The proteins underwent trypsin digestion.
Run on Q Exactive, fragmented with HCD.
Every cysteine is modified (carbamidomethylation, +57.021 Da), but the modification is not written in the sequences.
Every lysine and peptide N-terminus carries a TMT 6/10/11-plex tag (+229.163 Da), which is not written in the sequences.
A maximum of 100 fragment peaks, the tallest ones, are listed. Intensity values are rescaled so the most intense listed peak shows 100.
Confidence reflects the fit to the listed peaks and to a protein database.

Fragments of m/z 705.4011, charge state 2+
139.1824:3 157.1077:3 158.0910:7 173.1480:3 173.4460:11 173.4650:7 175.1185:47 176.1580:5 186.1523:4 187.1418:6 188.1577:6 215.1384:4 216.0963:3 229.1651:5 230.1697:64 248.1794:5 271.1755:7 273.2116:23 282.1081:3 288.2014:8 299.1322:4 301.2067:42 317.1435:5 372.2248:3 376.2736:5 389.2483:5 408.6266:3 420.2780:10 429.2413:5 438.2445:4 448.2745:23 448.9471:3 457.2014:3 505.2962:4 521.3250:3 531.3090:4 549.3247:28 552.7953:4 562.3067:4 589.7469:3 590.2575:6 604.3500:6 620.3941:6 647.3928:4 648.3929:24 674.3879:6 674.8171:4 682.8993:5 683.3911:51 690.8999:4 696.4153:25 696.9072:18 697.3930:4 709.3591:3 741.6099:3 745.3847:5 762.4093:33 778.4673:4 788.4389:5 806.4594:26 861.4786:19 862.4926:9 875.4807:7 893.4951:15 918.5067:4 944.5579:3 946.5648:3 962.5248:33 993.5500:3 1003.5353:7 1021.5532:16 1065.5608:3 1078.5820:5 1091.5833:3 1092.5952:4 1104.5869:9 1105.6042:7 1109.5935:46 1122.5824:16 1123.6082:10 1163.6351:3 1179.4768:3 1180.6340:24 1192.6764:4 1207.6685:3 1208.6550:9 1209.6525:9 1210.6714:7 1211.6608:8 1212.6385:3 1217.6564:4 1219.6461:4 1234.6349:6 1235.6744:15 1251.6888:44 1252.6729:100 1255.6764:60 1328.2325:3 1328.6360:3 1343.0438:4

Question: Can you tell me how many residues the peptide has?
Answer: Length: 11 residues.

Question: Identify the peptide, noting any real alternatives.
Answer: AFTVGTSQTIR
Est. probability: 0.99

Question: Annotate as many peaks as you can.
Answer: 175.1185 = y1 | 288.2014 = y2 | 389.2483 = y3 | 604.3500 = y5 | 762.4093 = y7 | 861.4786 = y8 | 962.5248 = y9 | 1109.5935 = y10 | 301.2067 = b1 | 448.2745 = b2 | 549.3247 = b3 | 648.3929 = b4 | 806.4594 = b6 | 893.4951 = b7 | 1021.5532 = b8 | 1122.5824 = b9 | 1235.6744 = b10 | 157.1077 = y1-H2O | 158.0910 = y1-NH3 | 271.1755 = y2-NH3 | 372.2248 = y3-NH3 | 745.3847 = y7-NH3 | 1091.5833 = y10-H2O | 531.3090 = b3-H2O | 788.4389 = b6-H2O | 875.4807 = b7-H2O | 1003.5353 = b8-H2O | 1104.5869 = b9-H2O | 1217.6564 = b10-H2O | 273.2116 = a1 | 420.2780 = a2 | 521.3250 = a3 | 620.3941 = a4 | 778.4673 = a6 | 993.5500 = a8 | 187.1418 = internal TI-CO | 215.1384 = internal TI | 216.0963 = internal SQ | 299.1322 = internal TSQ-H2O | 317.1435 = internal TSQ | 230.1697 = intact tag

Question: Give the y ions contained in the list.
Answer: y1, y2, y3, y5, y7, y8, y9 and y10.

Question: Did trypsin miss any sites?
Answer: No site was missed.